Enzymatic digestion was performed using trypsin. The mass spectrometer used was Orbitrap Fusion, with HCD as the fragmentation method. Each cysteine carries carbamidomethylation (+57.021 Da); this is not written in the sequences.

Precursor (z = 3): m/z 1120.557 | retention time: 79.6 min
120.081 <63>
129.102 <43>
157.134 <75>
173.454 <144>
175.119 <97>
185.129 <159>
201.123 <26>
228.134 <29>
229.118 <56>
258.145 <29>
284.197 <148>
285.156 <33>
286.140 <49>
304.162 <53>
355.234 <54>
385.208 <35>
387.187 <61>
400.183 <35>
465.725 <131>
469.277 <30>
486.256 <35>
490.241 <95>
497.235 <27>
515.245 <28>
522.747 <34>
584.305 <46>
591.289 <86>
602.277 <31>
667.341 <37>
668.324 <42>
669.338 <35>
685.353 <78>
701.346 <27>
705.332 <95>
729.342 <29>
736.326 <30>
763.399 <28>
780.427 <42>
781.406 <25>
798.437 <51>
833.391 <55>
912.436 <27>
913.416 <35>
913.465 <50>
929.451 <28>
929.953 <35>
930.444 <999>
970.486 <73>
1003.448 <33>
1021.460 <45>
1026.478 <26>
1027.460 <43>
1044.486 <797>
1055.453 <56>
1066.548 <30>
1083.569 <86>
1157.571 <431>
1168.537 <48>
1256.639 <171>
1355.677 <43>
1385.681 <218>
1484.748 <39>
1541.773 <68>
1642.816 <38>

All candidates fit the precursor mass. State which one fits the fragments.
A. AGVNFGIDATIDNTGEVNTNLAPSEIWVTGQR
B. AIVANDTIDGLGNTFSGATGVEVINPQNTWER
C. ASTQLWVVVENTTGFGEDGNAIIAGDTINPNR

The answer is AIVANDTIDGLGNTFSGATGVEVINPQNTWER, option B.

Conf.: very high, 99%
Fragment annotation:
930.444,y(7)
1044.486,y(8)
1157.571,y(9)
1385.681,y(11)
1256.639,y(10)
185.129,b(2)
284.197,b(3)
465.725,y(7)²⁺
175.119,y(1)
705.332,y(5)
490.241,y(3)
591.289,y(4)
1083.569,b(11)
685.353,b(7)
157.134,a(2)
970.486,b(10)
1541.773,y(13)
120.081,Imm-F
387.187,int. TIDG
229.118,int. ID
833.391,y(6)
355.234,b(4)
304.162,y(2)
798.437,b(8)
913.465,b(9)
286.140,int. IDG
584.305,b(6)
1027.460,y(8)-NH3
1355.677,b(14)
780.427,b(8)-H2O
668.324,b(7)-NH3
1484.748,y(12)
1642.816,y(14)
667.341,b(7)-H2O
400.183,int. VAND
929.953,y(17)²⁺+i
913.416,y(7)-NH3
385.208,int. GVEV
522.747,y(8)²⁺
285.156,int. VAN
1066.548,b(11)-NH3
469.277,b(5)
228.134,int. IN
258.145,int. TGV
929.451,y(17)²⁺
912.436,y(7)-H2O
1026.478,y(8)-H2O
201.123,int. ID-CO
781.406,b(8)-NH3